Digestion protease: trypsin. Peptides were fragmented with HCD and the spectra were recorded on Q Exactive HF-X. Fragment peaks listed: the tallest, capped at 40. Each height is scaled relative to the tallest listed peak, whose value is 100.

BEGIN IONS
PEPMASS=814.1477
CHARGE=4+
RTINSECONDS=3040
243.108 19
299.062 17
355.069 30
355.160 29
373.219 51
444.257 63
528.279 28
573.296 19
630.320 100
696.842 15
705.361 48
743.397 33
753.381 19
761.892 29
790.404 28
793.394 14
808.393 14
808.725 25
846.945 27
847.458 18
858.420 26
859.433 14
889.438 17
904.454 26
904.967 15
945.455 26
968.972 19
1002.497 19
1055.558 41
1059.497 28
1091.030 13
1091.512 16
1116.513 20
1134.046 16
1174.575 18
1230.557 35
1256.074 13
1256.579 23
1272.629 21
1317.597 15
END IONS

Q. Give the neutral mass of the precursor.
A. 3252.562 Da [(m/z − 1.00728) × 4].

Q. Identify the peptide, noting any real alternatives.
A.
* GGRGIDKTNGVPEQIGLDESGGGGGSDLGEAPTR (0.99)

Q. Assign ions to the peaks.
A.
373.219 y3
444.257 y4
573.296 y5
630.320 y6
743.397 y7
858.420 y8
945.455 y9
1002.497 y10
1059.497 y11
1116.513 y12
1230.557 y14
1317.597 y15
1055.558 b11
528.279 b11^2
705.361 b14^2
761.892 b15^2
790.404 b16^2
846.945 b17^2
904.454 b18^2
968.972 b19^2
1256.074 b27^2
1091.512 y23-NH3^2
696.842 b14-NH3^2
753.381 b15-NH3^2
355.160 int(PEQ)
1256.579 b27^2 13C

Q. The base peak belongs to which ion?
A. The ion observed at m/z 630.320 is y6. It represents the last 6 residues (GEAPTR), charge 1+.

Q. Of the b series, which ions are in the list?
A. b11, b14, b15, b16, b17, b18, b19 and b27.

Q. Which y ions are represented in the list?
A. y3, y4, y5, y6, y7, y8, y9, y10, y11, y12, y14 and y15.

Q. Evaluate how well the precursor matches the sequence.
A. From the calculated m/z, 814.1474, an error of +0.3 ppm follows.